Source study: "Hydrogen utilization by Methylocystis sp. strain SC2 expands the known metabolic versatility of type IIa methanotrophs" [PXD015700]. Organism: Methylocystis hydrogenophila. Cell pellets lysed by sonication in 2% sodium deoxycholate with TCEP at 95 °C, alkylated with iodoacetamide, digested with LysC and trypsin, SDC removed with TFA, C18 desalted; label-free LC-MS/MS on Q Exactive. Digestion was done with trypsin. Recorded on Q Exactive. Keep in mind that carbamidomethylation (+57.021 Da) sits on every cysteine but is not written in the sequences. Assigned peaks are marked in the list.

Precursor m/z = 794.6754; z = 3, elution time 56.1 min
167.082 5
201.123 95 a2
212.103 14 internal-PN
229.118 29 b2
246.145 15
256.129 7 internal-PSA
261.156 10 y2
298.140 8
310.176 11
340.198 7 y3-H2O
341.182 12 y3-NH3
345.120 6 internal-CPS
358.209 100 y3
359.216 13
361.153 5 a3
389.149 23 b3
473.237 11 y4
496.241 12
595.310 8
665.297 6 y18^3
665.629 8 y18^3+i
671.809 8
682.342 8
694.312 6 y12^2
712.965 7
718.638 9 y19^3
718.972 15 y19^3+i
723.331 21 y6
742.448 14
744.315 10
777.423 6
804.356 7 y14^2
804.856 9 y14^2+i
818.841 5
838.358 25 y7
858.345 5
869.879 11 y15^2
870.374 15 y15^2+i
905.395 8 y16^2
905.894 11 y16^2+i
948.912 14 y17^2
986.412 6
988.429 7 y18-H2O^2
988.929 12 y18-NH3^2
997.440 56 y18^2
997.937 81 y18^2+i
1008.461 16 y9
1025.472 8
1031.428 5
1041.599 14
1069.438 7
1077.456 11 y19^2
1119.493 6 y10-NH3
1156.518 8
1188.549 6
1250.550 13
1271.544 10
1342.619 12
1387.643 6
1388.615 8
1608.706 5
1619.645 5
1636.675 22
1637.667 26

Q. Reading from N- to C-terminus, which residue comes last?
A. That is lysine (K).

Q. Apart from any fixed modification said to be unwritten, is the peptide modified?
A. No, none to report.

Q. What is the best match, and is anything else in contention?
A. DICPSAMGYHNQGLDSYDPNK
Certainty: 0.99
Other candidates: n/a